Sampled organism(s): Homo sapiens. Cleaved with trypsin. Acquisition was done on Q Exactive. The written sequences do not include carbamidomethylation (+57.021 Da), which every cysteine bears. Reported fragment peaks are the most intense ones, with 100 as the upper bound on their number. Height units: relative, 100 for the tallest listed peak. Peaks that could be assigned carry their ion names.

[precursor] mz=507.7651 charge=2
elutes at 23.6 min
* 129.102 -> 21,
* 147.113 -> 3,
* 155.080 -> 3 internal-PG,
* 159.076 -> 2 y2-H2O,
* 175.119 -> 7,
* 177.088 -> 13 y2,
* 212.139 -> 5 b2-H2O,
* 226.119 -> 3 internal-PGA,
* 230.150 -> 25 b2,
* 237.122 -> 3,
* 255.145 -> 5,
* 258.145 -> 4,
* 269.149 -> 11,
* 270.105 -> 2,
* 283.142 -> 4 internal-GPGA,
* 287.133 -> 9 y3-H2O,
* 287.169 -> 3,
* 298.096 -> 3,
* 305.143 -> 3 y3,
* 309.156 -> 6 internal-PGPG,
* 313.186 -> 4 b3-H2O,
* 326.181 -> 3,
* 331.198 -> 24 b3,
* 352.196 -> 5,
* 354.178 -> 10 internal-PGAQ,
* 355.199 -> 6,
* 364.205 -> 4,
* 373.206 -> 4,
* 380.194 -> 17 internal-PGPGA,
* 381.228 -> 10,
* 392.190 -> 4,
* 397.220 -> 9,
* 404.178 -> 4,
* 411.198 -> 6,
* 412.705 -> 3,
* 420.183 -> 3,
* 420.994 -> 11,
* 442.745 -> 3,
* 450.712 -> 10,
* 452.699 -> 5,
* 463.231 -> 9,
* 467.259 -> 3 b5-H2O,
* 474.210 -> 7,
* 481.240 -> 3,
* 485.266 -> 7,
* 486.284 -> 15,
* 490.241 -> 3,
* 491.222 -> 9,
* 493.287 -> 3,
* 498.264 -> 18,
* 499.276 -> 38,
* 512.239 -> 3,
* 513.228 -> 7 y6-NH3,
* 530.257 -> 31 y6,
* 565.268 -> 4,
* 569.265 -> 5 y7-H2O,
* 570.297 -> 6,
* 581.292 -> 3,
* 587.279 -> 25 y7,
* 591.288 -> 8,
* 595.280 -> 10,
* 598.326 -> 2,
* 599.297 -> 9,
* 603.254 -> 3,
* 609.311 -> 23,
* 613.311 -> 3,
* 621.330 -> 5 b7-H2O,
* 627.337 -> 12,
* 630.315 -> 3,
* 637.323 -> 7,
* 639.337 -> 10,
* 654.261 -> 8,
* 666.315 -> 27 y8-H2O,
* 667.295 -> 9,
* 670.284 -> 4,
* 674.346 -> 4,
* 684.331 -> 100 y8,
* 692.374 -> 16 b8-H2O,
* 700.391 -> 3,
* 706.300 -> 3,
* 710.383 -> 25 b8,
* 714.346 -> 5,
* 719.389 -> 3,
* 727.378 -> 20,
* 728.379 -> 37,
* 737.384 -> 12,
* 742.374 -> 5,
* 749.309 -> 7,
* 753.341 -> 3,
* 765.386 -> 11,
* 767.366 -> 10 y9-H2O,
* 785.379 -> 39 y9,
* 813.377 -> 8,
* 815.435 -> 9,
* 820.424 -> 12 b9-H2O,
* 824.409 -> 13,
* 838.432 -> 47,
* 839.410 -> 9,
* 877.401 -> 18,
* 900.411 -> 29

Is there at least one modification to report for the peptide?
No reportable modification.

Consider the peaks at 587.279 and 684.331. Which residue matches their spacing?
A gap of 97.052 fits proline (P), residue mass 97.053.

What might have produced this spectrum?
TKTPGPGAQSA
ID confidence: 0.99
Other contenders: none found

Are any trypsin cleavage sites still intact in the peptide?
1 left uncut: after K2.